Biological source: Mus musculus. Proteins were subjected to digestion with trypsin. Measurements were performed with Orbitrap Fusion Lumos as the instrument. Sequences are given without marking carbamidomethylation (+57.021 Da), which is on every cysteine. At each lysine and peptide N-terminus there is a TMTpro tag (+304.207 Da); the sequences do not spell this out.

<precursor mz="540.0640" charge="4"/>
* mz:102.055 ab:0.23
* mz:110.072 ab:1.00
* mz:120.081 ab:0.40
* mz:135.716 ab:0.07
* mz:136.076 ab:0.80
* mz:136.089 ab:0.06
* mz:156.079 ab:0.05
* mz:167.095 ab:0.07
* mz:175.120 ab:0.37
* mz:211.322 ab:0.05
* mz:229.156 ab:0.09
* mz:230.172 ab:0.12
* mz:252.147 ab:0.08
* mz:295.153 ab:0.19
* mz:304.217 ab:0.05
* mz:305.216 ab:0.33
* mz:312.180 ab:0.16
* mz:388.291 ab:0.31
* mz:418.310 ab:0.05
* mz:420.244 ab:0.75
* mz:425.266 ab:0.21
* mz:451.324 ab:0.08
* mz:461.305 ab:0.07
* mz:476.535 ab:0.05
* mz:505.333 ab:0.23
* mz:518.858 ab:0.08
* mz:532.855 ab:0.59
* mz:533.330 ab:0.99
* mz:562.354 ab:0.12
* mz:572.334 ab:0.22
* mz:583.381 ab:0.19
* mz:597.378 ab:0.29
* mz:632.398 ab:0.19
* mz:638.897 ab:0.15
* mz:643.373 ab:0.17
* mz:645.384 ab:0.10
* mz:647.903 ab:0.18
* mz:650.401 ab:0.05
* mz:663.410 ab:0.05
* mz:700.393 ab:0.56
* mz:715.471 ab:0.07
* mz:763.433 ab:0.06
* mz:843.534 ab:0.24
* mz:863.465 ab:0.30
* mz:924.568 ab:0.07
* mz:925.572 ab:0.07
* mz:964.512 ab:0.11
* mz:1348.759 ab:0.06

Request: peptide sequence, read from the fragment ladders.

The uncharged mass of the precursor at m/z 540.0640 (4+) is 2156.227 Da.

With water plus a proton (19.018) as the starting point, the y ladder from the C-terminus reads:
y1 175.120: +156.102 = R
y2 312.180: +137.060 = H
y3 425.266: +113.086 = L/I
y4 572.334: +147.068 = F
y5 643.373: +71.039 = A
y6 700.393: +57.020 = G
y7 863.465: +163.072 = Y
y8 964.512: +101.047 = T
From the last y ion to the intact peptide (MH+): 1192.72 = a gap (residues unknown)

Start at 1.007 (a proton) and follow the b series from the N-terminus:
b1 420.244: +419.237 = D with the terminal +304.21
b2 533.330: +113.086 = L/I
b3 632.398: +99.068 = V

b 632.398 plus y 964.512 differs from the neutral mass plus two protons by 561.33 = a mass that would fit E + K(+304.21)

From these steps alone: DLV{561.33}TYGAFLHR. Any L could be I.

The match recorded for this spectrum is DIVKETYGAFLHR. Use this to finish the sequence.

Gap 561.33 -> K[TMTpro]E (561.345)
Calculated mass 2156.224 Da; observed 2156.227 Da.

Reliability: 99%
Identified fragments: Imm-E at 102.055, Imm-H at 110.072, Imm-F at 120.081, Imm-Y at 136.076, y1 at 175.120, y2-NH3 at 295.153, tag ion at 305.216, y2 at 312.180, b1 at 420.244, y3 at 425.266, a2 at 505.333, b4^2+ at 532.855, b2 at 533.330, int(KE) at 562.354, y4 at 572.334, b5^2+ at 597.378, b3 at 632.398, b6-H2O^2+ at 638.897, y5 at 643.373, b6^2+ at 647.903, y6 at 700.393, y10^2+ at 763.433, y7 at 863.465, y8 at 964.512